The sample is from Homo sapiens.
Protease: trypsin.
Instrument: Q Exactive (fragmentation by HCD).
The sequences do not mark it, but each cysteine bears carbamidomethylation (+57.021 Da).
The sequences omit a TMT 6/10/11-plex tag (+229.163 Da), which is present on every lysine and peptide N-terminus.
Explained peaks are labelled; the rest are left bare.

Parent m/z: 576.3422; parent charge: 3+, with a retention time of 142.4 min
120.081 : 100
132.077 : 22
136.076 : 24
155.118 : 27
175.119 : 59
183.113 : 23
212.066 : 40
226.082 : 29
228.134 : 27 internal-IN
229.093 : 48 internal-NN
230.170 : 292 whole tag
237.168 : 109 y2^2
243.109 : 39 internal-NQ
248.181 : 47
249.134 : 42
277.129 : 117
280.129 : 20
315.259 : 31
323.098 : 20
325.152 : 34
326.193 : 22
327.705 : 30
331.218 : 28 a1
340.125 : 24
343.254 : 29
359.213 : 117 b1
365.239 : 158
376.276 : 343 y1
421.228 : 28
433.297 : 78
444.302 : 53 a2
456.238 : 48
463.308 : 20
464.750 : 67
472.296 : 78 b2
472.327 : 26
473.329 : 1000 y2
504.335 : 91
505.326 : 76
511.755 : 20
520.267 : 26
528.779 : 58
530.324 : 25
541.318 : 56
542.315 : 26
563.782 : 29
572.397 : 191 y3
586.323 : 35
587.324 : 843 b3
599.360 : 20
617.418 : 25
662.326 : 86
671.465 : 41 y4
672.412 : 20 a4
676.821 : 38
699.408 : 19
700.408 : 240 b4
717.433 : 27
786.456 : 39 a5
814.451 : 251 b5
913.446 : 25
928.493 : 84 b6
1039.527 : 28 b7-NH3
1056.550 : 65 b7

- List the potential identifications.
  - ELDINNQVVPK [very strong]

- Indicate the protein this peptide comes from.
  Protein GOLM2 (GOLM2, Q6P4E1), residues 205 to 215.

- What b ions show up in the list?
  b1, b2, b3, b4, b5, b6 and b7.